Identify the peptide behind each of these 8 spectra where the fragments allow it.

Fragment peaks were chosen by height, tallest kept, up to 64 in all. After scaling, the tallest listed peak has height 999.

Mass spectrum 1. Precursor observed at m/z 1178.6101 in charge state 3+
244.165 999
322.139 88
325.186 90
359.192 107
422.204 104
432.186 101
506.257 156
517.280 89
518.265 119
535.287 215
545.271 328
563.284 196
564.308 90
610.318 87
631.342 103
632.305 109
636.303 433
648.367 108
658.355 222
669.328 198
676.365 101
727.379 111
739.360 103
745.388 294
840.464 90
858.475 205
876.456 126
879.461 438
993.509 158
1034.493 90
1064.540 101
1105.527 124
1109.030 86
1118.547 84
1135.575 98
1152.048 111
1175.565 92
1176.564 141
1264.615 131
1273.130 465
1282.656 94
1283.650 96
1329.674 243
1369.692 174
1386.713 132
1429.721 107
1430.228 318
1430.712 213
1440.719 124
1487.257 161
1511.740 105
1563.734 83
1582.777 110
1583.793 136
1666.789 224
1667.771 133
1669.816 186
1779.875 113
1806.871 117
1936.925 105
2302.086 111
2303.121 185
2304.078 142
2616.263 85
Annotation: none
Top hit: unassigned
Precursor neutral mass: 3532.808 Da

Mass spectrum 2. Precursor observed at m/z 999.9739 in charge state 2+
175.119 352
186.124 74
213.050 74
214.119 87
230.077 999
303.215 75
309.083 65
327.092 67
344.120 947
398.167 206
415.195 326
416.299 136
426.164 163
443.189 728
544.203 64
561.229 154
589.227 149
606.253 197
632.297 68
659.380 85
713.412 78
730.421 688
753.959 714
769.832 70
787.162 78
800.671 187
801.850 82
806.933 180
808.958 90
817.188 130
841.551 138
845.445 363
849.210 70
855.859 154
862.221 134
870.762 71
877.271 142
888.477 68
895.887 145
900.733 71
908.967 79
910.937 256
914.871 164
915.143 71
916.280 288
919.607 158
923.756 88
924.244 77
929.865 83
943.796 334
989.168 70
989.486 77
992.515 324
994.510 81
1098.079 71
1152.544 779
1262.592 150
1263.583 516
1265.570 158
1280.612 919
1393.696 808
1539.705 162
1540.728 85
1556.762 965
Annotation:
* 175.119 = y1 +R
* 303.215 = y2 +K
* 416.299 = y3 +L
* 659.380 = y5 +NE
* 730.421 = y6 +A
* 845.445 = y7 +D
* 992.515 = y8 +F
* 1152.544 = y9 +C[+57.0215]
* 1280.612 = y10 +Q
* 1393.696 = y11 +L
* 1556.762 = y12 +Y
* 230.077 = b2 +[+57.0215]-GD
* 344.120 = b3 +N
* 443.189 = b4 +V
* 606.253 = b5 +Y
* 1262.592 = y10-H2O
* 1263.583 = y10-NH3
* 632.297 = y10-NH3^2+
* 327.092 = b3-NH3
* 426.164 = b4-NH3
* 589.227 = b5-NH3
* 415.195 = a4
* 186.124 = int NV-CO
* 214.119 = int NV
Top hit: [+57.0215]-GDNVYLQC[+57.0215]FDANELKR
Probability: 0.45
Other candidates: GD[+57.0215]NVYLQC[+57.0215]FDANELKR (prob. 0.25); another sequence or form (prob. 0.30)
Precursor neutral mass: 1997.933 Da

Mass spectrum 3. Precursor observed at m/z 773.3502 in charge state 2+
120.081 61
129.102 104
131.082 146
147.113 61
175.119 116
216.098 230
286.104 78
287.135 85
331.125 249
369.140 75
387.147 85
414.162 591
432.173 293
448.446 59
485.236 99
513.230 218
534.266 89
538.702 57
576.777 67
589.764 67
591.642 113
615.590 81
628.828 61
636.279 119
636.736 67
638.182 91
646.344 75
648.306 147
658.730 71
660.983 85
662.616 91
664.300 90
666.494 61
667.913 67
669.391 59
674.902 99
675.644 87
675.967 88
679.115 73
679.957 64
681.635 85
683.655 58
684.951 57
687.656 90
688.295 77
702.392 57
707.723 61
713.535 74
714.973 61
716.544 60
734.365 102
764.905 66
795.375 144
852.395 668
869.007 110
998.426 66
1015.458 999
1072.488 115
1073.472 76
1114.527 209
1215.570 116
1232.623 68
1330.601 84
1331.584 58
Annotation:
* 175.119 = y1 +R
* 534.266 = y5
* 648.306 = y6 +N
* 795.375 = y7 +F
* 852.395 = y8 +G
* 1015.458 = y9 +Y
* 1114.527 = y10 +V
* 1215.570 = y11 +T
* 1330.601 = y12 +D
* 216.098 = b2 +[+57.0215]-TG
* 331.125 = b3 +D
* 432.173 = b4 +T
* 998.426 = y9-NH3
* 414.162 = b4-H2O
* 513.230 = b5-H2O
* 131.082 = a1
* 120.081 = imm F
Top hit: [+57.0215]-TGDTVYGFNSNTGR
Probability: 0.70
Other candidates: another sequence or form (prob. 0.30)
Precursor neutral mass: 1544.686 Da

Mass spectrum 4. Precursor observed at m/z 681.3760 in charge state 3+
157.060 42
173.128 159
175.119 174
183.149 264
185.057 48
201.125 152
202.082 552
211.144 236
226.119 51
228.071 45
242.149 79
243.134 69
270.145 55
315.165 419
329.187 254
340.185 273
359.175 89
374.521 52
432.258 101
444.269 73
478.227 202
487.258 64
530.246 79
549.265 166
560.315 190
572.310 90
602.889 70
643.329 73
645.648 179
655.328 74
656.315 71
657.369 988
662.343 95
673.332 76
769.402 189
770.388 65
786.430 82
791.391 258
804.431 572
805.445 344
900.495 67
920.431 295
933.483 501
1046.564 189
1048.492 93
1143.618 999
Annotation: none
Top hit: unassigned
Precursor neutral mass: 2041.106 Da

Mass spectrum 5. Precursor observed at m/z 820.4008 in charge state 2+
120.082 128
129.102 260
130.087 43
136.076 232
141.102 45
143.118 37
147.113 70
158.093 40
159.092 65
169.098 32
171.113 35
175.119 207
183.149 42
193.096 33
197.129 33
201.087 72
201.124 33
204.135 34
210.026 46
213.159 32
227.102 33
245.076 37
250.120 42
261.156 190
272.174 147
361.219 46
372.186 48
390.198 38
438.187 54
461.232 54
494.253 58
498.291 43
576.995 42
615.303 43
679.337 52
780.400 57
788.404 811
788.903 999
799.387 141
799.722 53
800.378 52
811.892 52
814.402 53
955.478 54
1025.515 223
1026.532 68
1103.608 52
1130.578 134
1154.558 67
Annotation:
* 147.113 = y1 +K
* 204.135 = y2 +G
* 390.198 = y3 +E[+57.0215]
* 461.232 = y4 +A
* 679.337 = y6 +FA
* 1025.515 = y9 +AFQ
* 1154.558 = y10 +E
* 245.076 = b2 +ED
* 615.303 = b5 +LKE
* 129.102 = y1-H2O
* 130.087 = y1-NH3
* 372.186 = y3-H2O
* 811.892 = precursor-NH3^2+
* 120.082 = imm F
Top hit: EDLKEAFQFAAE[+57.0215]GK
Probability: 0.70
Other candidates: another sequence or form (prob. 0.30)
Precursor neutral mass: 1638.787 Da

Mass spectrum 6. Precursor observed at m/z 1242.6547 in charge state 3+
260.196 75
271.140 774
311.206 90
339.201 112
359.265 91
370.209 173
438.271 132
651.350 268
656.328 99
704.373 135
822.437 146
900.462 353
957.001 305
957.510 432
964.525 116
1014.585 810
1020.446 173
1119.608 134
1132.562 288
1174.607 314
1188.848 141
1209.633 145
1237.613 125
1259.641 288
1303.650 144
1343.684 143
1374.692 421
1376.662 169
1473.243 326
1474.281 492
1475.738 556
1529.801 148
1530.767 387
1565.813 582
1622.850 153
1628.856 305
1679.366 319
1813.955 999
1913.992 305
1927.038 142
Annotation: none
Top hit: none found
Precursor neutral mass: 3724.942 Da

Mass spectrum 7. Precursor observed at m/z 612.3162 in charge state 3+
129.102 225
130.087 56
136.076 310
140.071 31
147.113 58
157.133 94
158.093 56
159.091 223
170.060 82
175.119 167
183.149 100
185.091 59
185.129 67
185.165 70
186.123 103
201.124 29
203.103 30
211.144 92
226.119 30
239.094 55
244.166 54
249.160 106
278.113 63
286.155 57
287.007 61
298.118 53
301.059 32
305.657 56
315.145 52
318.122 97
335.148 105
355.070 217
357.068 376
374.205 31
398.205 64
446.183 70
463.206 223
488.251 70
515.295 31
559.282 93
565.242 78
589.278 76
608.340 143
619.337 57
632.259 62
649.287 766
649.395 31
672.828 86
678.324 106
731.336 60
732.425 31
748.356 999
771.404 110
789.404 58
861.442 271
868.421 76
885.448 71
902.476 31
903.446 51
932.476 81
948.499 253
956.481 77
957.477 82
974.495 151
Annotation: none
Top hit: no confident match
Precursor neutral mass: 1833.927 Da

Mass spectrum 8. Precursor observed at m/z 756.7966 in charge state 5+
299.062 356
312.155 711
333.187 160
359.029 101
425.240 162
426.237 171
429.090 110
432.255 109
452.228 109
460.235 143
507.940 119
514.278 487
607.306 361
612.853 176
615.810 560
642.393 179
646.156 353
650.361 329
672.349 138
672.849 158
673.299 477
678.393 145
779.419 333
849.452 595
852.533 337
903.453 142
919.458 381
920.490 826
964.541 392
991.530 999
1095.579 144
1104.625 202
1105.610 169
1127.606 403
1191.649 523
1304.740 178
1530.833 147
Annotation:
* 650.361 = y5
* 849.452 = y7 +AQ
* 425.240 = y7^2+
* 920.490 = y8 +A
* 991.530 = y9 +A
* 1104.625 = y10 +L
* 1191.649 = y11 +S
* 1304.740 = y12 +I
* 1530.833 = y14 +PQ[+0.9840]
* 903.453 = y8-NH3
* 312.155 = int PVD
Top hit: QANPAM[+15.9949]KGPIPVDLLTASGSGLDPQ[+0.9840]ISLAAAQYQLAR
Probability: 0.30
Other candidates: QAN[+0.9840]PAM[+15.9949]KGPIPVDLLTASGSGLDPQISLAAAQYQLAR (prob. 0.20); another sequence or form (prob. 0.50)
Precursor neutral mass: 3778.947 Da

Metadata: Digestion of the proteins employed trypsin. Fragmentation: HCD; instrument: Q Exactive HF.